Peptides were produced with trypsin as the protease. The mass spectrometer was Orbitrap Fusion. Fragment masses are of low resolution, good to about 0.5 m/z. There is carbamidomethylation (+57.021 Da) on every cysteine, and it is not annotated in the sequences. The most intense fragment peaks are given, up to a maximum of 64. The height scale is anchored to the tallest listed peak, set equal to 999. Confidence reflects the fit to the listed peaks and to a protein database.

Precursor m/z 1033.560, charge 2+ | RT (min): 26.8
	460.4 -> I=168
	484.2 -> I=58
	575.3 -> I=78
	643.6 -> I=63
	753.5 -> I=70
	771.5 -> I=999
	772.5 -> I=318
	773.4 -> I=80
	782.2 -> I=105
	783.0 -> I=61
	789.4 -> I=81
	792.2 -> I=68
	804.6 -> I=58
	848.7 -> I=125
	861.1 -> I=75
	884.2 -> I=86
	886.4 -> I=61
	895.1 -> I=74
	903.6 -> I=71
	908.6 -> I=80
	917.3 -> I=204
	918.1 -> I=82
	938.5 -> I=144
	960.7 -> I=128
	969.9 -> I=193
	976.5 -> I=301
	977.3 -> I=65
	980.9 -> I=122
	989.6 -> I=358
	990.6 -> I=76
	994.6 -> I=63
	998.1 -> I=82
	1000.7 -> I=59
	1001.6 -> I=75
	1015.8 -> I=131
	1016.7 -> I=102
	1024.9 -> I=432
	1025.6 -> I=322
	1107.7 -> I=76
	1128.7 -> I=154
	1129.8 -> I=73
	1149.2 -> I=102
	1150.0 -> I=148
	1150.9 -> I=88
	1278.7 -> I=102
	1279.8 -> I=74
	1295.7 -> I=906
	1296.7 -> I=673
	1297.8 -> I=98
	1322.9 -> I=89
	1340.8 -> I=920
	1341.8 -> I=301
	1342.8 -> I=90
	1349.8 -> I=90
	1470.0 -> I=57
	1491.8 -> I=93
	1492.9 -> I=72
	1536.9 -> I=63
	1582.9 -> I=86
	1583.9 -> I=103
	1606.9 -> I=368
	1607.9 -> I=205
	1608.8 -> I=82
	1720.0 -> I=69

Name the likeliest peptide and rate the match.
DAIALNKPDKNDPVDILSK (high)

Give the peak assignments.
{"460.4": "y4", "484.2": "b5", "575.3": "y5", "753.5": "y7-18", "771.5": "y7", "772.5": "y7 13C", "792.2": "y14^2+", "848.7": "y15^2+", "884.2": "y16^2+", "886.4": "y8", "917.3": "b17^2+", "938.5": "b9", "960.7": "b18^2+", "976.5": "y18^2+", "1000.7": "y9", "1024.9": "prec-18^2+", "1128.7": "y10", "1129.8": "y10 13C", "1278.7": "b12-17", "1279.8": "b12-17 13C", "1295.7": "b12", "1296.7": "b12 13C", "1340.8": "y12", "1341.8": "y12 13C", "1491.8": "b14", "1492.9": "b14 13C", "1582.9": "y14", "1583.9": "y14 13C", "1606.9": "b15", "1607.9": "b15 13C", "1720.0": "b16"}

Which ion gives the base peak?
Ion y7 is the peak at m/z 771.5: the last 7 residues (PVDILSK), charge 1+.